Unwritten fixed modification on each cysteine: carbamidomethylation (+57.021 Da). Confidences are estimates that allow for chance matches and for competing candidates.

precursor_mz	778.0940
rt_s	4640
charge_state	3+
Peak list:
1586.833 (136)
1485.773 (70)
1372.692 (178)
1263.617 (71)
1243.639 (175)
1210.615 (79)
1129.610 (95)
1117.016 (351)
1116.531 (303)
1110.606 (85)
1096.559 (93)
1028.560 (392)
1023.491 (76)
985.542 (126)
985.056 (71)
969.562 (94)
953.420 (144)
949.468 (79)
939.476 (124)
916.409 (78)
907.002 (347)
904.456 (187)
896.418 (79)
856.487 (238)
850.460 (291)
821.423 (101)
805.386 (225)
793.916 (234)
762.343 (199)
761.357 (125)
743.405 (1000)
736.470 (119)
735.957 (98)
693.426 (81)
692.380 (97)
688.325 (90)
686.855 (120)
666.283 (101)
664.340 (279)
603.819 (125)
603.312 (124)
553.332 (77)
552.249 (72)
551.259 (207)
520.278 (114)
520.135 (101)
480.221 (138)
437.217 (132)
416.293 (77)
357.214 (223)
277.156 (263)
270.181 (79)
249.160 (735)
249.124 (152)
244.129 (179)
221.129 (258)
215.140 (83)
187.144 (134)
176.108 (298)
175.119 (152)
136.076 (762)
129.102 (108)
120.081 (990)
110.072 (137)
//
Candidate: LYSGVLITLENCLLPDDKLR (confident, 99%)
Modifications: only the fixed ones | Formula: C104H174N26O32S | Error: +4.0 ppm | Explained intensity: 50% | Bond coverage: 14 of 19 | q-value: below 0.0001 | Source protein: Cyclin-L2 (CCNL2, Q96S94) | Location: 41-60 | Protein's organism: Homo sapiens | Measured neutral mass: 2331.260 Da
Fragment matches: {"y6": 743.41, "imm Y": 136.08, "a2": 249.16, "y18++": 1028.56, "y15++": 907.00, "y14++": 850.46, "b2": 277.16, "y7": 856.49, "y13++": 793.92, "int(DKL)": 357.21, "int(DK)": 244.13, "y11": 1372.69, "y10": 1243.64, "y1": 175.12, "y13": 1586.83, "int(IT-CO)": 187.14, "y11++": 686.86, "b5": 520.28, "y9": 1129.61, "y8": 969.56, "int(IT)": 215.14, "int(GVL)": 270.18, "y3": 416.29, "y17++": 985.06, "y12": 1485.77}

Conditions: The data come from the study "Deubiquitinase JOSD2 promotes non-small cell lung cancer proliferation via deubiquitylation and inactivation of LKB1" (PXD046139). This sample is of Homo sapiens origin. For digestion, trypsin was used. Peptides were fragmented with HCD and the spectra were recorded on Q Exactive Plus.